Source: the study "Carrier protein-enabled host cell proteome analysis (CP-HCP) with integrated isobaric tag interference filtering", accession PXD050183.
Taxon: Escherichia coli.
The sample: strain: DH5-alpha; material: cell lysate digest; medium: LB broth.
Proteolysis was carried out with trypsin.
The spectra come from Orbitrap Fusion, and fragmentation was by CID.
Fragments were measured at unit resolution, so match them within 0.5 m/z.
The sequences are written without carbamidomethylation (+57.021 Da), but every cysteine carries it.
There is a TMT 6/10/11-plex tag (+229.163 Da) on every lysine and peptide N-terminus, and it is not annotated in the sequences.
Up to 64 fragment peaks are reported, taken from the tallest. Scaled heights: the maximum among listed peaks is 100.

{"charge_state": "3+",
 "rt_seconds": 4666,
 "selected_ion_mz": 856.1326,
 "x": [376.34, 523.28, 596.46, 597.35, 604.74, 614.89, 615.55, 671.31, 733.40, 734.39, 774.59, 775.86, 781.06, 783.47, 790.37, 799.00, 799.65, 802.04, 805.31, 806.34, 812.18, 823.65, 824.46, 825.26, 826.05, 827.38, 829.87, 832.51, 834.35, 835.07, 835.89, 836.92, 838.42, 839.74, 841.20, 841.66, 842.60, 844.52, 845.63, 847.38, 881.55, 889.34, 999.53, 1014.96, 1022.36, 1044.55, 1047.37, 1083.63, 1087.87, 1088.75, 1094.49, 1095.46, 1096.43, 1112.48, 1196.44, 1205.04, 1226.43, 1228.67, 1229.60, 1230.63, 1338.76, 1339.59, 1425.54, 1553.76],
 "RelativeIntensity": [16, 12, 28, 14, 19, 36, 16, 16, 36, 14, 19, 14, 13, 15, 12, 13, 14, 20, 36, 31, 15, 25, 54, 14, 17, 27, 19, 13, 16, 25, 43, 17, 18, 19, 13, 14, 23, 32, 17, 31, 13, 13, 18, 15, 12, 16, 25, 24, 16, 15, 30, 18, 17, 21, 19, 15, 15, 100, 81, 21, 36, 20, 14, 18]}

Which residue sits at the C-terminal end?
Lysine (K).

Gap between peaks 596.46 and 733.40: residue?
A residue mass of 137.06, that of histidine (H), matches the observed gap of 136.94.

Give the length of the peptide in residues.
20 residues.

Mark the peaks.
376.34 -> y1 +K; 596.46 -> y3 +GY; 733.40 -> y4 +H; 832.51 -> y5 +V; 1044.55 -> y7 +PD; 1228.67 -> y9 +PS; 614.89 -> y9 2+; 671.31 -> y10 2+ +L; 881.55 -> y14 2+; 805.31 -> b6; 1112.48 -> b9 +YGS; 1338.76 -> b11 +LL; 1014.96 -> b18 2+; 1094.49 -> b9-H2O; 597.35 -> y3 isotope; 734.39 -> y4 isotope; 1095.46 -> b9-H2O isotope; 1229.60 -> y9 isotope; 1339.59 -> b11 isotope

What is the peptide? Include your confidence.
1) AQATGFYGSLLPSPDVHGYK, firm

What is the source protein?
L-arabinose-binding periplasmic protein (araF, P02924), residues 266 to 285.

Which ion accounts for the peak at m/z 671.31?
m/z 671.31 is assigned as y10 2+, that is, the last 10 residues (LPSPDVHGYK), charge 2+.

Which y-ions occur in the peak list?
y1, y3, y4, y5, y7, y9, y10 and y14.